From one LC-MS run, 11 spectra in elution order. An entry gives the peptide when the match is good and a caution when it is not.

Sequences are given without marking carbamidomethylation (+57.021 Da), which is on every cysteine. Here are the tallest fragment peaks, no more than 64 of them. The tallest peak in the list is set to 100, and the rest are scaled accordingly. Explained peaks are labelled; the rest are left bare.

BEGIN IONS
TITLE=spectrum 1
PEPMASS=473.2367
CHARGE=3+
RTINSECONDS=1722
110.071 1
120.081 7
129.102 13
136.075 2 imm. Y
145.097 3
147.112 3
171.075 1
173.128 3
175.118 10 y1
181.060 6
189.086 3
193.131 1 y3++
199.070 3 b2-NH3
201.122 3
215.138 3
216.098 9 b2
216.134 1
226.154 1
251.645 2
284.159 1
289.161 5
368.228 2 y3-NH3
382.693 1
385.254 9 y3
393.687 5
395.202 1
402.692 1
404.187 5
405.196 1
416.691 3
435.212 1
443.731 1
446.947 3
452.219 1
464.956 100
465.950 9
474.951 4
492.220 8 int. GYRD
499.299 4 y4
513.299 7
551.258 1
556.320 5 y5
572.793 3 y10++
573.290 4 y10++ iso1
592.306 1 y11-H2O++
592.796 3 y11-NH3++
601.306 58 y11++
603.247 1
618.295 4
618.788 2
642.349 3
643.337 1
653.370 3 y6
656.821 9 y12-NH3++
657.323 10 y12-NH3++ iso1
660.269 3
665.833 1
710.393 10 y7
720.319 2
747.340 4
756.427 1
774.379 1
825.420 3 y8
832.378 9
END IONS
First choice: SQGYRDGPGNPLR via the M+1 peak - probable

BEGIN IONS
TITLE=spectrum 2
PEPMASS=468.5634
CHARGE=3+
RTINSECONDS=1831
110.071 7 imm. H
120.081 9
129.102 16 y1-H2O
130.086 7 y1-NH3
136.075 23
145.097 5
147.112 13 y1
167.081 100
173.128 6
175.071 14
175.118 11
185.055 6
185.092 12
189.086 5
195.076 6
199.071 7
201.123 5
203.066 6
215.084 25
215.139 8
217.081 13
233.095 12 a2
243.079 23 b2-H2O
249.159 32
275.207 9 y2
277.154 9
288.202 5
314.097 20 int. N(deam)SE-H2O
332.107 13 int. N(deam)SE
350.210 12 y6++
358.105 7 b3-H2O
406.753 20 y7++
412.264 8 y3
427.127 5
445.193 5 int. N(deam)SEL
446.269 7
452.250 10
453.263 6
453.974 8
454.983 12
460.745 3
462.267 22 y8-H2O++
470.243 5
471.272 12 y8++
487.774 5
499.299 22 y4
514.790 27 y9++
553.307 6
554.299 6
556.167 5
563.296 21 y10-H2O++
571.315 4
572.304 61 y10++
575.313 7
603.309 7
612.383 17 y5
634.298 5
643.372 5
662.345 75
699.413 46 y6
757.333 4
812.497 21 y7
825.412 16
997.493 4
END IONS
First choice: EMN(deam)SELSLSHKK - confident

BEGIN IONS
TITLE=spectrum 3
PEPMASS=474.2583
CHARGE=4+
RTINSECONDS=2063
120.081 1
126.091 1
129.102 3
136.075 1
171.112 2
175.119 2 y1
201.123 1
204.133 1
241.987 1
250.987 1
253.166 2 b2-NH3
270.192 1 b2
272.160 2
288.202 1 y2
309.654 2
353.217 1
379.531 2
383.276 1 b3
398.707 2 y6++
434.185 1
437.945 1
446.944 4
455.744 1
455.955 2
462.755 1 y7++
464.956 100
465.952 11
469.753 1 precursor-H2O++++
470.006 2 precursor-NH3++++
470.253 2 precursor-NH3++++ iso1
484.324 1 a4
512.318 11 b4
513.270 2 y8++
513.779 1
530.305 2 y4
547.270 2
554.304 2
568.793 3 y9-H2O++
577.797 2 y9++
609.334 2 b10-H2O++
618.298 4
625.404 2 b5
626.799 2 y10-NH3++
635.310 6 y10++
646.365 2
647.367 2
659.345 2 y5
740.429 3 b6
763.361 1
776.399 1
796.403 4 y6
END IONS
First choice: LRLELDETKHQ(deam)NQLR - probable; else LRLELDETKHQNQ(deam)LR - unlikely; else LRLELDETKHQN(deam)QLR - unlikely

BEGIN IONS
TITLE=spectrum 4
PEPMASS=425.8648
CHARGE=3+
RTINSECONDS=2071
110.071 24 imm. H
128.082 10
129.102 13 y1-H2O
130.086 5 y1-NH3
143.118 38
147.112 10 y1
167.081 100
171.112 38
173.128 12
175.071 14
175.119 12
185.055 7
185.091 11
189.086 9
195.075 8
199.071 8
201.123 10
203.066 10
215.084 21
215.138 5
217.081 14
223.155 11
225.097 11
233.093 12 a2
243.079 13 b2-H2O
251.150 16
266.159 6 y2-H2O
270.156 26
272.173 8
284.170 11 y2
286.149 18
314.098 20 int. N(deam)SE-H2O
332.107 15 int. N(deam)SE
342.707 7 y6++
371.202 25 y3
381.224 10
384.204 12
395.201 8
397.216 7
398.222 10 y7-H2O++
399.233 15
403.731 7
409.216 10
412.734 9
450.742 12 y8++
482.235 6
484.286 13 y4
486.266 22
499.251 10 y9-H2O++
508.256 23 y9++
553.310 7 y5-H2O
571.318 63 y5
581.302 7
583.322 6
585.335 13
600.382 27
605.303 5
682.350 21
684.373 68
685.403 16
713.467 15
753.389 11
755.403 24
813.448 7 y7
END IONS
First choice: EMN(deam)SELSLSHK - probable

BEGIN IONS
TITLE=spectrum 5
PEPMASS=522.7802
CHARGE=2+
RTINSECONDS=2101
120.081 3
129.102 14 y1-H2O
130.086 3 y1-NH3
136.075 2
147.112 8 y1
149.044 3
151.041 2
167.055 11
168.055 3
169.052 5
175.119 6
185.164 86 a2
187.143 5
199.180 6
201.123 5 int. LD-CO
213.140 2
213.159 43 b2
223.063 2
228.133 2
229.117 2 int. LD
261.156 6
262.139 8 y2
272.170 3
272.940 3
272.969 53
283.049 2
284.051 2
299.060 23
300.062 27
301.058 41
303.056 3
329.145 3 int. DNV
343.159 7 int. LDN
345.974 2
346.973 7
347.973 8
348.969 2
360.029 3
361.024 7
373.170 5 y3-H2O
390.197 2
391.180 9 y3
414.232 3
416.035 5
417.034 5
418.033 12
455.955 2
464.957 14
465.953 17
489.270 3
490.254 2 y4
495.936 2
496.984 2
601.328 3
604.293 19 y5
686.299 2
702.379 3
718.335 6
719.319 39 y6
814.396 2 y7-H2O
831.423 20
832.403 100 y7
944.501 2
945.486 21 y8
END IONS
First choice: VLLDNVEN(deam)K - likely; else VLLDN(deam)VENK - unlikely

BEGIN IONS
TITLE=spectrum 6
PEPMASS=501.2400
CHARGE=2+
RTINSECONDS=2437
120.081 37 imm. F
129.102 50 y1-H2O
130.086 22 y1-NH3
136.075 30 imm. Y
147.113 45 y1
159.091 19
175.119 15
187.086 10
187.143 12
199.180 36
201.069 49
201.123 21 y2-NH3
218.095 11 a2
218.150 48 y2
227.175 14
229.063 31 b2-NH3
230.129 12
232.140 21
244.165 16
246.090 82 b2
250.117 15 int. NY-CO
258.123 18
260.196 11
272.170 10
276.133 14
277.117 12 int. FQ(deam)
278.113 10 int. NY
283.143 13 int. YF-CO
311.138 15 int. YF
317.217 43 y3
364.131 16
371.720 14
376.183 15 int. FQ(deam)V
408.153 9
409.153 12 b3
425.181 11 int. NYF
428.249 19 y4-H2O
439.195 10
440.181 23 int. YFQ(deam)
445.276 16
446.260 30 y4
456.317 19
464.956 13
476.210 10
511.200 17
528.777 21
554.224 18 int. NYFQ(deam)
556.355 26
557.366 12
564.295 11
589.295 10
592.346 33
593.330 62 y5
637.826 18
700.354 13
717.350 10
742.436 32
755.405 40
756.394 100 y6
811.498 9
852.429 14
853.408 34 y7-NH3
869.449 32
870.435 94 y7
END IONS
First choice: MNYFQ(deam)VAK - confident

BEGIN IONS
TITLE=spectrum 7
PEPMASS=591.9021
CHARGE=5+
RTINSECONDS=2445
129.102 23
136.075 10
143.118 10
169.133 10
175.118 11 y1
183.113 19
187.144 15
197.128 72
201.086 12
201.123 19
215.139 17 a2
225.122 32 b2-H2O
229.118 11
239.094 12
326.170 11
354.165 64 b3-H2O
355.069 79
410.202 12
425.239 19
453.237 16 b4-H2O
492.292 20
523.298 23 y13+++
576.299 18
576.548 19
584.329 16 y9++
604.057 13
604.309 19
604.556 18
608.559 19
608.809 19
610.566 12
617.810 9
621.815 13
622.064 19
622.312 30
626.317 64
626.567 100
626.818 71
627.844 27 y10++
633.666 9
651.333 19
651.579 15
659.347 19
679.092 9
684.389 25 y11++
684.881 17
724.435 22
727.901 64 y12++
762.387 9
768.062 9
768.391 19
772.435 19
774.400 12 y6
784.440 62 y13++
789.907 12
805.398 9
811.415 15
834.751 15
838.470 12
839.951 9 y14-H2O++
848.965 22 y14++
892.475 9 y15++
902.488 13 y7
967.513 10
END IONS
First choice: Q(deam)IEVAEQKMNSELSLSHKKEEDLLR - likely

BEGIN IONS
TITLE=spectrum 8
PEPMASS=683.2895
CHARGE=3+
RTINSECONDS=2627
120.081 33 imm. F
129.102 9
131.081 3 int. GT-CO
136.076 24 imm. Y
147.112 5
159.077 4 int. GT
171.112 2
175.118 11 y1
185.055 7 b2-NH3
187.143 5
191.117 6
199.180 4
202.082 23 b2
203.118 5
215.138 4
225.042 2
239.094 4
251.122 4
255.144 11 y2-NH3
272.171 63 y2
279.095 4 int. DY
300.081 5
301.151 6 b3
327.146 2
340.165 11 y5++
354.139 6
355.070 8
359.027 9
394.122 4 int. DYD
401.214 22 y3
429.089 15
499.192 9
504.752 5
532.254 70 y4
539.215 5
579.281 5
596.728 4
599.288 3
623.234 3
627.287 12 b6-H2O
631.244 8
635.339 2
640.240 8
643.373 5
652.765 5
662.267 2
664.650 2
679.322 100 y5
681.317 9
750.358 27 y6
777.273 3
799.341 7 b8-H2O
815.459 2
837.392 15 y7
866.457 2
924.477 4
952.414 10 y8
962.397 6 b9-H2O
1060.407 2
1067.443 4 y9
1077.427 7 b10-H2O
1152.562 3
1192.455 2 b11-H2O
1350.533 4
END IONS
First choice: SNVGTWGDYDDSAFMEPR via the M+1 peak - probable

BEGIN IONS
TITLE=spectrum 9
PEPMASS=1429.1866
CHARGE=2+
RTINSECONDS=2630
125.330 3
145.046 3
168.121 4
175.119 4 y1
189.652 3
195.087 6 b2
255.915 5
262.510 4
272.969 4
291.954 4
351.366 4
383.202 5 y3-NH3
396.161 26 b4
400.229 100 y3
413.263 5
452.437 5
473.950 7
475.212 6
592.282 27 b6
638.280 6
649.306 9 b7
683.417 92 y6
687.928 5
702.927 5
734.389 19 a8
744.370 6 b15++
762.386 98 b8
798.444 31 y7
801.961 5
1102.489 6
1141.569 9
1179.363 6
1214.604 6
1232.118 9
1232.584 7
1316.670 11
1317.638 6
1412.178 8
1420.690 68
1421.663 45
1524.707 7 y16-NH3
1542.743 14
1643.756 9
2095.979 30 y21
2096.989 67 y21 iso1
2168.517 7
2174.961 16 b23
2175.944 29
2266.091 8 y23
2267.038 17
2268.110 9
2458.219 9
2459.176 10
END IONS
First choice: HGSNPVGLPENLTNGASAGNGDDGLIPQR - probable

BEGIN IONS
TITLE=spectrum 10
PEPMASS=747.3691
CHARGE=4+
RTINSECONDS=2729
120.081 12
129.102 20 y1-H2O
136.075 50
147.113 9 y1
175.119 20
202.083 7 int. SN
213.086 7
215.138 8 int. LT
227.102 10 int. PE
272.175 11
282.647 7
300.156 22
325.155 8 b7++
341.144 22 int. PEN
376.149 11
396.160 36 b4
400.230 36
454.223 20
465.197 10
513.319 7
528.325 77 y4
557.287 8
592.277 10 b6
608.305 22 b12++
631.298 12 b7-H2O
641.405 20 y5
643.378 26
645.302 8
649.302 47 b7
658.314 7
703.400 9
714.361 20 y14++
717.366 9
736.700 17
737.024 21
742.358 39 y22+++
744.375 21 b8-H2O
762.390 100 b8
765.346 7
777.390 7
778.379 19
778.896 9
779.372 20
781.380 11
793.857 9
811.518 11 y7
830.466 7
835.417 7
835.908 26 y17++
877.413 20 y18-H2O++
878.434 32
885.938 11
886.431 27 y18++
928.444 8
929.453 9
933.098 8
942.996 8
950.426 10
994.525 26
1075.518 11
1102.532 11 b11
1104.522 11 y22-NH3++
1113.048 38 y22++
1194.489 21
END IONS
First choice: HGSNPVGLPENLTN(deam)GASAGNGDDGLIPQRK - probable

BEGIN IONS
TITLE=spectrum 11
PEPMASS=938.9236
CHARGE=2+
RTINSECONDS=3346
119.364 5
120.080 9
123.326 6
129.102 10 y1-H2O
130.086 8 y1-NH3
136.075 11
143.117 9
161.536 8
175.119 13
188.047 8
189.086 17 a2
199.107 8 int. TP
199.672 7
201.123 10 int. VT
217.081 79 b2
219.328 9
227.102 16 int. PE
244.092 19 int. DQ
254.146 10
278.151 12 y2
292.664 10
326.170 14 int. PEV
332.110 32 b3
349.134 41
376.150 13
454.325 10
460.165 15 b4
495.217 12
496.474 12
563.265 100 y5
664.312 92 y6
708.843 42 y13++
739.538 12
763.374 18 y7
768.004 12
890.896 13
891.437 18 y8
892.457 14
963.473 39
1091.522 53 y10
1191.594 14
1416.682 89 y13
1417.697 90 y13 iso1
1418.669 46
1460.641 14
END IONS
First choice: SEDQPEVEAQVTPGMMK via the M+1 peak - probable

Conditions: organism=Homo sapiens. Cleavage enzyme: trypsin. Precursors were fragmented using HCD.